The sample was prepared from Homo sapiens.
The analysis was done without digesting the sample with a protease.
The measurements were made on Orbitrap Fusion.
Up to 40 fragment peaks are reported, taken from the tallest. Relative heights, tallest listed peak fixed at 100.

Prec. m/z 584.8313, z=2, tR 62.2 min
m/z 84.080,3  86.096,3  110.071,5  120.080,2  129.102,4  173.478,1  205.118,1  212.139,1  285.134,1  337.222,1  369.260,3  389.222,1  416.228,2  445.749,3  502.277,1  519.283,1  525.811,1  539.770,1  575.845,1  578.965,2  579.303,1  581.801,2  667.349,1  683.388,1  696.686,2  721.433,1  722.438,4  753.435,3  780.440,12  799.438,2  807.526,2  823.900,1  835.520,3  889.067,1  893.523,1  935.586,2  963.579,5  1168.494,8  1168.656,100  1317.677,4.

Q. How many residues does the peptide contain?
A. Residue count: 10.

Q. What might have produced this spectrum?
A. KM[Oxidation]IPPGIHFL
Match probability: 99%
Other contenders: -

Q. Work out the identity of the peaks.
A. 416.228 y3, 683.388 y6, 780.440 y7, 893.523 y8, 389.222 b3, 753.435 b7, 445.749 b8^2, 519.283 b9^2, 212.139 b2-CH4SO, 1168.656 prec, 84.080 Imm-K-NH3, 86.096 Imm-L/I, 110.071 Imm-H, 120.080 Imm-F